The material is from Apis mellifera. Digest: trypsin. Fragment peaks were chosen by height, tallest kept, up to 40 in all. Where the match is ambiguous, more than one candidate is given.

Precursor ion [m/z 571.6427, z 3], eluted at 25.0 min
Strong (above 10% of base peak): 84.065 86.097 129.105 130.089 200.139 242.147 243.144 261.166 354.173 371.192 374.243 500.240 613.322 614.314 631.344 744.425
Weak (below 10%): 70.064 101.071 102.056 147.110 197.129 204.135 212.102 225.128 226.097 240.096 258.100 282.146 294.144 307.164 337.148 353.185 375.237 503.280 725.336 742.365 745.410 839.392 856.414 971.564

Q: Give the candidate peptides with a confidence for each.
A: {"NKEQLENILQEIGGK": "firm"}

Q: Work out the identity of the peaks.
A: imm(L/I) at 86.10 | y3 at 261.17 | b2 at 243.14 | y7 at 744.43 | b5 at 613.32 | y4 at 374.24 | y6-17 at 614.31 | y1-18 at 129.11 | y6 at 631.34 | b3-18 at 354.17 | b4 at 500.24 | int. EQL at 371.19 | y1-17 at 130.09 | int. QL at 242.15 | b7 at 856.41 | imm(E) at 102.06 | y1 at 147.11 | imm(Q) at 101.07 | y2 at 204.14 | b2-18 at 225.13 | int. EQL-18 at 353.19 | y5 at 503.28 | b6-17 at 725.34 | y9 at 971.56 | b5^2+ at 307.16 | b6 at 742.37 | b7-17 at 839.39

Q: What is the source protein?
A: Mitochondrial-processing peptidase subunit beta (LOC100579052, A0A7M7GJS1), residues 53 to 67.

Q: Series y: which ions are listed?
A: y1, y2, y3, y4, y5, y6, y7 and y9.